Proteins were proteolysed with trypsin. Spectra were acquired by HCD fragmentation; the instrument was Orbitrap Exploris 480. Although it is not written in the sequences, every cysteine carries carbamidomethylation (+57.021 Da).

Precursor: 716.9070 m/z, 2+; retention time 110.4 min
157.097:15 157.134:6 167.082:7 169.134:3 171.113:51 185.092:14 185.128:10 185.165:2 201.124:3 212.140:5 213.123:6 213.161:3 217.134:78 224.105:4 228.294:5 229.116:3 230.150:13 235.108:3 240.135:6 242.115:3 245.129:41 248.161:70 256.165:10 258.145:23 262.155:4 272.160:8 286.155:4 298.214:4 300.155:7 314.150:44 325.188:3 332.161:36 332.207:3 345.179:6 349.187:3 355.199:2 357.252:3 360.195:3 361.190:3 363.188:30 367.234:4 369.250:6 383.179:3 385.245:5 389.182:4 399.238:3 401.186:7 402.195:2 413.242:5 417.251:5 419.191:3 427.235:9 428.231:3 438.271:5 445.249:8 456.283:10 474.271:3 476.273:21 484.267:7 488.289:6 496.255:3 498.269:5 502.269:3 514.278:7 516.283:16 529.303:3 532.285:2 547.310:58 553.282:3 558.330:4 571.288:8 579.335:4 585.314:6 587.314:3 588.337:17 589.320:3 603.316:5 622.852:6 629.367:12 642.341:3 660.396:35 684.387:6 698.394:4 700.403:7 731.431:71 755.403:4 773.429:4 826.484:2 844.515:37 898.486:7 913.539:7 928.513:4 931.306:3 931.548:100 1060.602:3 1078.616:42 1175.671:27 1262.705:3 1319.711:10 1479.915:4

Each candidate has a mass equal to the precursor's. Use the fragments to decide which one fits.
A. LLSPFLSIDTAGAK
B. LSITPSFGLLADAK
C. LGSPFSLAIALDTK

The answer is C, LGSPFSLAIALDTK.

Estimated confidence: near certain, 99%
Matched peaks: 248.16 = y2 | 363.19 = y3 | 476.27 = y4 | 547.31 = y5 | 660.40 = y6 | 731.43 = y7 | 844.52 = y8 | 931.55 = y9 | 1078.62 = y10 | 1175.67 = y11 | 588.34 = y11++ | 1262.71 = y12 | 171.11 = b2 | 258.15 = b3 | 355.20 = b4 | 502.27 = b5 | 773.43 = b8 | 345.18 = y3-H2O | 529.30 = y5-H2O | 913.54 = y9-H2O | 1060.60 = y10-H2O | 579.34 = y11-H2O++ | 622.85 = y12-H2O++ | 240.14 = b3-H2O | 571.29 = b6-H2O | 755.40 = b8-H2O | 230.15 = a3 | 474.27 = a5 | 157.10 = int SP-CO | 157.13 = int LA-CO | 167.08 = int SP-H2O | 185.09 = int SP | 185.13 = int LA | 201.12 = int SL | 217.13 = int PF-CO | 224.11 = int GSP-H2O | 235.11 = int FS | 242.12 = int GSP | 245.13 = int PF | 256.17 = int AIA | 272.16 = int SLA | 298.21 = int LAI | 300.16 = int ALD | 314.15 = int SPF-H2O | 332.16 = int SPF | 369.25 = int LAIA | 385.25 = int SLAI | 389.18 = int GSPF | 413.24 = int IALD | 419.19 = int SPFS | 445.25 = int PFSL | 516.28 = int PFSLA | 629.37 = int PFSLAI